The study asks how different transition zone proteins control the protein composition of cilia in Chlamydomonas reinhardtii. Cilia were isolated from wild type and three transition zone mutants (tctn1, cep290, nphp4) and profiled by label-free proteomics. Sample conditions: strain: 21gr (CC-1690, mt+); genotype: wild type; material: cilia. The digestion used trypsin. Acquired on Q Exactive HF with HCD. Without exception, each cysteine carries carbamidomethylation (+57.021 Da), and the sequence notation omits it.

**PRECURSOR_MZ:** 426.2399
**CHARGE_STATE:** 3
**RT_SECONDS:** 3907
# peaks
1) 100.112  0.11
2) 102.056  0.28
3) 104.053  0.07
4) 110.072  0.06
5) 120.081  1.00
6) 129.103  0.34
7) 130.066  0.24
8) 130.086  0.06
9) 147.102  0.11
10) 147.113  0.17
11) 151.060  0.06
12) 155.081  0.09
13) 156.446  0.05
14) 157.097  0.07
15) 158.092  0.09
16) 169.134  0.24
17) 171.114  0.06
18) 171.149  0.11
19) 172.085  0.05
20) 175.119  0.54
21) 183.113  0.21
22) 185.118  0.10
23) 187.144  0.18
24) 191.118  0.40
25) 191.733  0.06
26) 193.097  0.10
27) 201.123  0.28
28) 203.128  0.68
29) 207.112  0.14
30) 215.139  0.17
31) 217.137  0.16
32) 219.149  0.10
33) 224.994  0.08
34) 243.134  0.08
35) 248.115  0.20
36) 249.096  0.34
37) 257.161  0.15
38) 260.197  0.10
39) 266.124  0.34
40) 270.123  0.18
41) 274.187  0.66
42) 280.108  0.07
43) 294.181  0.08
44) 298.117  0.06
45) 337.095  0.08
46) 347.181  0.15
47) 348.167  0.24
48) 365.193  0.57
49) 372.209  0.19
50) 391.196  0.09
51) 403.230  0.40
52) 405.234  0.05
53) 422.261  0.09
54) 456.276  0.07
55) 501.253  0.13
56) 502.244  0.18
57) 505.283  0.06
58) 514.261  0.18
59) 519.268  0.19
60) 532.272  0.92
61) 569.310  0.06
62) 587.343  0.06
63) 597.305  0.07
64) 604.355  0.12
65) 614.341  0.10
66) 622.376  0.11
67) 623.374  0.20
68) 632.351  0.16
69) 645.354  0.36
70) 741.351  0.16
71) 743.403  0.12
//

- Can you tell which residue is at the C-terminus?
  Arginine, symbol R.

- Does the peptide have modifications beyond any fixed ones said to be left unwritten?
  The answer is no.

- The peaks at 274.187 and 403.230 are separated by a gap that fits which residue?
  Observed 129.043, residue mass 129.043, matched to glutamate (E).

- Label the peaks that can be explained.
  {"y1 +R": 175.119, "y2 +V": 274.187, "y3 +E": 403.230, "y4 +E": 532.272, "y5 +L": 645.354, "b2 +QH": 266.124, "b3 +V": 365.193, "b5 +PG": 519.268, "b6 +L": 632.351, "y1-NH3": 158.092, "y2-NH3": 257.161, "y4-H2O": 514.261, "b2-H2O": 248.115, "b2-NH3": 249.096, "b3-H2O": 347.181, "b3-NH3": 348.167, "b5-H2O": 501.253, "b5-NH3": 502.244, "b6-H2O": 614.341, "a6": 604.355, "internal-PG": 155.081, "internal-GL": 171.114, "internal-LE-CO": 215.139, "internal-LE": 243.134, "imm(E)": 102.056, "imm(H)": 110.072}

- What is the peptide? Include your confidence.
  QHVPGLLEEVR - 99%

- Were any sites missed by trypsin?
  Count: 0.

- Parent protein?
  EF-hand domain-containing protein (CHLRE_01g051050v5, A8HNF2), residues 191 to 201.

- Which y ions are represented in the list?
  y1, y2, y3, y4 and y5.

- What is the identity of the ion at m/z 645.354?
  Peak m/z 645.354 -> y5: the last 5 residues (LEEVR), charge 1+.